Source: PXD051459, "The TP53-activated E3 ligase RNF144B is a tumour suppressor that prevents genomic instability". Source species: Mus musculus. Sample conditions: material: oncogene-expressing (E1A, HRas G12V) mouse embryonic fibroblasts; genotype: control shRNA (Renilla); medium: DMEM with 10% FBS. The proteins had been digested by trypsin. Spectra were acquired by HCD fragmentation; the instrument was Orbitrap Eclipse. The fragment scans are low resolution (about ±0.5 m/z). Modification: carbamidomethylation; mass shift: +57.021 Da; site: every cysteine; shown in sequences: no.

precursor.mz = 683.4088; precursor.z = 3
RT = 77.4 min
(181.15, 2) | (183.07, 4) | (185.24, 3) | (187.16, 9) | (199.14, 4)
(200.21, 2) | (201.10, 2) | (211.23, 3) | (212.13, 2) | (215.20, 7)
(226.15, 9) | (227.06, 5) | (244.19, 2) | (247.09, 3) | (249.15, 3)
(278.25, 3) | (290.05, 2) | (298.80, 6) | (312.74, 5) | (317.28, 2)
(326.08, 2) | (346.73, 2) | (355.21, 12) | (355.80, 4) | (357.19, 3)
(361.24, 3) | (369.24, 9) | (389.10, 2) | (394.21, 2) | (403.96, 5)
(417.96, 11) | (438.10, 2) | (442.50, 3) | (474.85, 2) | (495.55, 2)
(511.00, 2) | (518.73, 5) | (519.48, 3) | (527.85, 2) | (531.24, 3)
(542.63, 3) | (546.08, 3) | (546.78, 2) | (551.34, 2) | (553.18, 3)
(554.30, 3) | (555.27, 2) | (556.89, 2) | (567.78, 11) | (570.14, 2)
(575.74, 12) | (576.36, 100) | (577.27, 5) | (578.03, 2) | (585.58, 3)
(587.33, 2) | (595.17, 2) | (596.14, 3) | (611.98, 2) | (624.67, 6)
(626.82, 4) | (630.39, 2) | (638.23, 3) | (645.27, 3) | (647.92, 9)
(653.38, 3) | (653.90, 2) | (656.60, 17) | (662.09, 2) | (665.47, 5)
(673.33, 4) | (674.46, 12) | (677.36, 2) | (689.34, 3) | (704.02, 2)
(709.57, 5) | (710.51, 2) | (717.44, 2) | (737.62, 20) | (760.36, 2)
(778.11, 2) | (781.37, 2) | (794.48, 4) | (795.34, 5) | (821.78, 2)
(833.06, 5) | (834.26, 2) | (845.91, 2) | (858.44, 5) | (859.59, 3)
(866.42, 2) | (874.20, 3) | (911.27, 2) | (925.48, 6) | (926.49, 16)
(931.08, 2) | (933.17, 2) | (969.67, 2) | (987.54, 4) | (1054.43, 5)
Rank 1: RKPEIIPLNEDVLLTLGK
Confidence: 98%
Monoisotopic mass: 2047.2041 Da | Mass error: +0.2 ppm | Protein's organism: Mus musculus | Precursor neutral mass: 2047.205 Da | Residues whose order the peaks leave open: R1-I6, L8-N9, E10-K18
Annotation:
mz,ion
987.54,y9
656.60,y12++
737.62,b6
369.24,b6++
417.96,b7++
187.16,y2-NH3